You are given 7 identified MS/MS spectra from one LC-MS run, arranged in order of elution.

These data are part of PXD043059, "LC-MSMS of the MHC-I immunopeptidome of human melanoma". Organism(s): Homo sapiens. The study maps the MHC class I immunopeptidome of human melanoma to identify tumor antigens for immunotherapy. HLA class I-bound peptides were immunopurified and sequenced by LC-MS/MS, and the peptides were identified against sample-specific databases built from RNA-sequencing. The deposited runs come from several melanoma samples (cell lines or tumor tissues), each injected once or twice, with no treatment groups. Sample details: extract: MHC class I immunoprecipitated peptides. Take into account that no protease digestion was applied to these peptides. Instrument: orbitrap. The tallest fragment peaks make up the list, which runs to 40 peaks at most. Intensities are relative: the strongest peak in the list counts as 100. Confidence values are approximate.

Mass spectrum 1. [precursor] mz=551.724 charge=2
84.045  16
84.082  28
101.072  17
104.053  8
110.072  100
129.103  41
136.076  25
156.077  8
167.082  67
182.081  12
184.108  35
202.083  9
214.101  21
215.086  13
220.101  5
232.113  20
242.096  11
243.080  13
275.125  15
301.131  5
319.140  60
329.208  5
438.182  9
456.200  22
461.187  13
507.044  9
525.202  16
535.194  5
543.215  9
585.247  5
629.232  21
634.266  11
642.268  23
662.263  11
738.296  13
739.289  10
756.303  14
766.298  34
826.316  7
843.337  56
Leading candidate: QMSNGEHHY, probability 0.99
Marked peaks: y1 (182.08); y2 (319.14); y3 (456.20); y4 (585.25); y5 (642.27); y6 (756.30); y7 (843.34); b4 (461.19); y2-H2O (301.13); y6-H2O (738.30); y6-NH3 (739.29); y7-NH3 (826.32); b2-H2O (242.10); b2-NH3 (243.08); b6-H2O (629.23); b7-H2O (766.30); a1 (101.07); a2 (232.11); precursor-NH3++ (543.22); internal-SN (202.08); internal-HH (275.13); E-H2O immonium (84.05); M immonium (104.05); H immonium (110.07); Y immonium (136.08)

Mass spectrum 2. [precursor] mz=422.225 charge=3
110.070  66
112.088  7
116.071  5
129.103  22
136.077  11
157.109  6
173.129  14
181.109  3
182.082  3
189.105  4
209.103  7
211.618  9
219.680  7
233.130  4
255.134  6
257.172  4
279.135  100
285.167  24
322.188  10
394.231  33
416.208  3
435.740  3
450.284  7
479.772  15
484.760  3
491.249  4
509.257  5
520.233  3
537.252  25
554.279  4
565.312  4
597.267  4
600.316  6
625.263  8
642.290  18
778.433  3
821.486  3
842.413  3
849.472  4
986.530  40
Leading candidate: RQHDKLAHPY, probability 0.99
Marked peaks: y1 (182.08); y2 (279.14); y5 (600.32); b2 (285.17); b3++ (211.62); b4 (537.25); b6 (778.43); b7 (849.47); b8 (986.53); b4-NH3 (520.23); b8-H2O++ (484.76); a2 (257.17); a3 (394.23); a4 (509.26); internal-AH-CO (181.11); internal-AH (209.10); internal-LAH (322.19); internal-KLAH (450.28); H immonium (110.07); R-NH3 immonium (112.09); Y immonium (136.08)

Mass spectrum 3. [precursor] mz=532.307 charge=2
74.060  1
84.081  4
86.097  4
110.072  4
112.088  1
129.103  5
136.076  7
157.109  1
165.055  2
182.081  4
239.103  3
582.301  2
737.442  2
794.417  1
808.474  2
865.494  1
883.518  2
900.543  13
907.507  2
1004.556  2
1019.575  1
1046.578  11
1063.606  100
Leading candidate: RLQVRTAGY, probability 0.99
Marked peaks: y1 (182.08); y2 (239.10); y7 (794.42); y8 (907.51); b6-NH3 (737.44); b7-NH3 (808.47); b8-NH3 (865.49); precursor (1063.61); T immonium (74.06); L/I immonium (86.10); R-NH3 immonium (112.09); Y immonium (136.08)

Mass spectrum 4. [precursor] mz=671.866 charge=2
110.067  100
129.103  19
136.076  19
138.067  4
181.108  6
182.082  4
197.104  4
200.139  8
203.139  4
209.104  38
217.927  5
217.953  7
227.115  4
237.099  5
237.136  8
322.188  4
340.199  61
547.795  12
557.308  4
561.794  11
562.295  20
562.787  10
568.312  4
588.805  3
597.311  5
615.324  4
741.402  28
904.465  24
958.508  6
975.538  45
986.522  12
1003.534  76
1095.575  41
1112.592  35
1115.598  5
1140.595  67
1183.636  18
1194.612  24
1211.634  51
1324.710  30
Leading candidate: QVKRNDYVHAL, probability 0.99
Marked peaks: y2 (203.14); y3 (340.20); y9 (1115.60); b6 (741.40); b7 (904.47); b8 (1003.53); b9 (1140.60); b10 (1211.63); y3-H2O (322.19); b9-H2O++ (561.79); b10-NH3 (1194.61); b10-H2O++ (597.31); a2 (200.14); a8 (975.54); a9 (1112.59); a10 (1183.64); internal-HA-CO (181.11); internal-HA (209.10); internal-VH (237.14); Y immonium (136.08)

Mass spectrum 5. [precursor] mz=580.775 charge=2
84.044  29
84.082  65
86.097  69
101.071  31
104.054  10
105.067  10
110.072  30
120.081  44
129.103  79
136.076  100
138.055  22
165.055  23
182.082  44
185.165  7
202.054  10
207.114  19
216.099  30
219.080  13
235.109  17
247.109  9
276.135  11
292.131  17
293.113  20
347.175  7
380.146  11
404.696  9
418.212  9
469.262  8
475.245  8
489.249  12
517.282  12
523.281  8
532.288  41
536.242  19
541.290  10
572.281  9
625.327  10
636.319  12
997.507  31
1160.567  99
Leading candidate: AM[+15.9949]KAAFQSQY, probability 0.99
Marked peaks: y1 (182.08); b2 (219.08); b3 (347.18); b4 (418.21); b5 (489.25); b6 (636.32); y2-H2O (292.13); y2-NH3 (293.11); y3-NH3 (380.15); Q-NH3 immonium (84.04); K-NH3 immonium (84.08); Q immonium (101.07); M immonium (104.05); F immonium (120.08); Y immonium (136.08)

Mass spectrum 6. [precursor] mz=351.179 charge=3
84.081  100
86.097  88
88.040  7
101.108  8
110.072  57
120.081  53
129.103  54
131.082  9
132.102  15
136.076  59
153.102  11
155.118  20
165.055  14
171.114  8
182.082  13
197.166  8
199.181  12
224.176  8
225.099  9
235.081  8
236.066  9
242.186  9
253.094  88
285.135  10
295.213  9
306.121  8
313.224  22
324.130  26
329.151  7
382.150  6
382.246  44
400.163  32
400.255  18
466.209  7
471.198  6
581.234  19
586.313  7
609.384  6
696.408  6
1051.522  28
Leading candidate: KLASADHFY, probability 0.99
Marked peaks: y1 (182.08); y2 (329.15); y3 (466.21); y4 (581.23); b2 (242.19); b3 (313.22); b4 (400.26); b6 (586.31); b2-H2O (224.18); b3-H2O (295.21); b4-H2O (382.25); a1 (101.11); precursor (1051.52); internal-DH-CO (225.10); internal-DH (253.09); internal-HF (285.14); internal-ADH (324.13); internal-DHF (400.16); internal-ADHF (471.20); K-NH3 immonium (84.08); L/I immonium (86.10); D immonium (88.04); H immonium (110.07); F immonium (120.08); Y immonium (136.08)

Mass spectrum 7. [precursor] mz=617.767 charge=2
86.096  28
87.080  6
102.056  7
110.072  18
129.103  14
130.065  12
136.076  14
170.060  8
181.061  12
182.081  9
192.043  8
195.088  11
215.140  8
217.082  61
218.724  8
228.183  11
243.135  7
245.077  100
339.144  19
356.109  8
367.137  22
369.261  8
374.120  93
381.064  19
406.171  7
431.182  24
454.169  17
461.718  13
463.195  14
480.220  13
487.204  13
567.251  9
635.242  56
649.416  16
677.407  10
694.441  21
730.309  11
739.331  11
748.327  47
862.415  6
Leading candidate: DEELLGDGHSY, probability 0.99
Marked peaks: y1 (182.08); y3 (406.17); y4 (463.20); y6 (635.24); y7 (748.33); b2 (245.08); b3 (374.12); b4 (487.20); y7-H2O (730.31); b3-H2O (356.11); a2 (217.08); internal-GH (195.09); internal-EL-CO (215.14); internal-EL (243.14); internal-GDGH (367.14); L/I immonium (86.10); E immonium (102.06); H immonium (110.07); Y immonium (136.08)